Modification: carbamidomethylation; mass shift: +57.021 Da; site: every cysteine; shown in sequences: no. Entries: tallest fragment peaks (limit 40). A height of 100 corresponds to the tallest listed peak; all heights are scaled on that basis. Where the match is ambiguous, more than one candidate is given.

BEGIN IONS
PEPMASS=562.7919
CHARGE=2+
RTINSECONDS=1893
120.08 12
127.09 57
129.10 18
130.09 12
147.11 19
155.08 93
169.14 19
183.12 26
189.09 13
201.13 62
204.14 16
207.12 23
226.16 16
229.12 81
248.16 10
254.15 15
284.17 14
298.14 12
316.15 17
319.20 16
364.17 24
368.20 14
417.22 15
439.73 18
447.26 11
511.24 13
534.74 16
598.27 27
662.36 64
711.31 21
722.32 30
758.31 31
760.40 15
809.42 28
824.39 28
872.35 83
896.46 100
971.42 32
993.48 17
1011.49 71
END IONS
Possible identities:
* IDSFTNQATK: 99%
PTMs: none; Precursor error: +16.3 ppm; Matched intensity: 47%; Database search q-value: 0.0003; Protein match: Oxygen-insensitive NADPH nitroreductase (nfsA, A0AAW9JWX4); Observed mass: 1123.569 Da; Order taken from the database: T5-N6
Peaks accounted for: imm(F) at 120.08, y1-H2O at 129.10, y1-NH3 at 130.09, y1 at 147.11, a2 at 201.13, b2 at 229.12, y2 at 248.16, b3-H2O at 298.14, b3 at 316.15, y3 at 319.20, y8-H2O++ at 439.73, y4 at 447.26, y6 at 662.36, y7 at 809.42, y8 at 896.46, y9-H2O at 993.48, y9 at 1011.49
Further peaks fit a co-eluting peptide: GPVNCSFCGK, 2+, precursor 563.25. Ions: b2 at 155.08, y2 at 204.14, b3 at 254.15, y3 at 364.17, b4 at 368.20, y4 at 511.24, y5 at 598.27, y6 at 758.31, y7 at 872.35, y8 at 971.42

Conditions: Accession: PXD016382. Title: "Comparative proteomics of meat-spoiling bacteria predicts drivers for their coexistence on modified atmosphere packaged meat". Recorded for this sample: material: bacterial cells; medium: meat simulation medium; time: exponential growth phase. Protease: trypsin. Instrument used: Q Exactive HF-X. Fragmentation used: HCD.